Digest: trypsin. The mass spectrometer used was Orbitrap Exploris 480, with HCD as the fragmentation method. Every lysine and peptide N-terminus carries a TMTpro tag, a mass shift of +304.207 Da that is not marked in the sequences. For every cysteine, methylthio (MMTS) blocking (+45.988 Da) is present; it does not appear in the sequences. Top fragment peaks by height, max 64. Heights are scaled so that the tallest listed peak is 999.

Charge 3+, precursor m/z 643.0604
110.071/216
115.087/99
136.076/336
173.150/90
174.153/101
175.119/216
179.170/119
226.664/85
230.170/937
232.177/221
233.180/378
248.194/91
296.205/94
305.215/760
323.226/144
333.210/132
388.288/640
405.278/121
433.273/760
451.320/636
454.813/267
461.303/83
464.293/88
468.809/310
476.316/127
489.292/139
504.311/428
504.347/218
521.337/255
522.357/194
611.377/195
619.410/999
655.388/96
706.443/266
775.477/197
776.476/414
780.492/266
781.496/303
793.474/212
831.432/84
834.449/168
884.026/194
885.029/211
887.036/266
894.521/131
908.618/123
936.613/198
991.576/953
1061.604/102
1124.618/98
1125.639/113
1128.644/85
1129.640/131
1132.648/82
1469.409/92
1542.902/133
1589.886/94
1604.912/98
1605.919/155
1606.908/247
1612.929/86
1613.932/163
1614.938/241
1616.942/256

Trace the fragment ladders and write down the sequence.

From precursor m/z 643.0604 and charge 3+, the neutral mass comes to 1926.159 Da.

y series read C-terminus first; origin at water plus a proton (19.018):
y1 451.320: +432.302 = K(+304.21)
y2 522.357: +71.037 = A
y3 619.410: +97.053 = P
y4 706.443: +87.033 = S
y5 793.474: +87.031 = S
y6 894.521: +101.047 = T
y7 991.576: +97.055 = P
Taking the last y ion from MH+ leaves 935.59 = an unassigned stretch

b series, read from the N-terminus, beginning at a proton (1.007):
b1 433.273: +432.266 = Q with the terminal +304.21
b2 504.311: +71.038 = A
b3 936.613: +432.302 = K(+304.21)

QAKPTSSPAK, calculated mass 1926.172 Da, is the peptide that was matched.

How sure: 0.99
Ion assignments: y1 (451.32), y2 (522.36), y3 (619.41), y4 (706.44), y5 (793.47), y6 (894.52), y7 (991.58), b1 (433.27), b2 (504.31), b3 (936.61), b3^2+ (468.81), b6^2+ (611.38), y2-18 (504.35), a1 (405.28), a2 (476.32), a3 (908.62), intact tag (305.22)